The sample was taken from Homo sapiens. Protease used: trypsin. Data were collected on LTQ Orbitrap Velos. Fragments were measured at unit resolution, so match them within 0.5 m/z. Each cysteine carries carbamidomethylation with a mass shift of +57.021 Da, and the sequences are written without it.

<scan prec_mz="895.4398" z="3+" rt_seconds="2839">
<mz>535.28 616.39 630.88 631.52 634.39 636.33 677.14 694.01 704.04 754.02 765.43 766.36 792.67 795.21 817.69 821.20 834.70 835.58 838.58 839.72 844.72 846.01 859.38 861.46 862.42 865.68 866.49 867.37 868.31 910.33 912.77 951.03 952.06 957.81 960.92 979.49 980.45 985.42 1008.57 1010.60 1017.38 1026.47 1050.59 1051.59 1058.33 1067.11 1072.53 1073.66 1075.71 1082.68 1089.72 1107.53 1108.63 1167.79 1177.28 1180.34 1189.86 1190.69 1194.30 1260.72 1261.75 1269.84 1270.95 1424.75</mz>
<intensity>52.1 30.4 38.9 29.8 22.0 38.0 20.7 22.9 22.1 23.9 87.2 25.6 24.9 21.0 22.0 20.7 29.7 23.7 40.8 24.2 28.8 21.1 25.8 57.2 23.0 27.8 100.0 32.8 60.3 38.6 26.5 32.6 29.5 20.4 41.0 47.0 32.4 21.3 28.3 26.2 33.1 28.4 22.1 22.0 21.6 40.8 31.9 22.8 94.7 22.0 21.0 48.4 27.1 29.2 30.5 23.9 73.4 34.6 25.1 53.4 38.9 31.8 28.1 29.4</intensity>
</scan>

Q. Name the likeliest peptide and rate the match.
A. SASSSTINLM[+15.9949]VSTEPLALTETDICK
Probability correct: 99%

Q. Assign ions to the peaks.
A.
866.49	y7
1075.71	b21(2+)
765.43	y6
1189.86	b23(2+)
861.46	b9
1260.72	y11
535.28	y4
1107.53	b11
979.49	y8
960.92	b19(2+)
1261.75	y11+i
630.88	y11(2+)
910.33	b18(2+)
636.33	y5
867.37	y7+i
980.45	y8+i
1269.84	b24(2+)
1424.75	b14
1167.79	y21-18(2+)
1026.47	y18(2+)
1008.57	b10
1108.63	b11+i
912.77	y16(2+)
766.36	y6+i
862.42	b9+i
704.04	b14-18(2+)
1050.59	y9
634.39	b7
1082.68	y19(2+)

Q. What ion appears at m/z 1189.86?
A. The signal at m/z 1189.86 is annotated b23(2+): the first 23 residues (SASSSTINLMVSTEPLALTETDI), charge 2+.

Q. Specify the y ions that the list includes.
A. y4, y5, y6, y7, y8, y9, y11, y16, y18 and y19.

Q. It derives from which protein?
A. Collagen alpha-3(VI) chain (COL6A3, P12111), residues 3089 to 3113.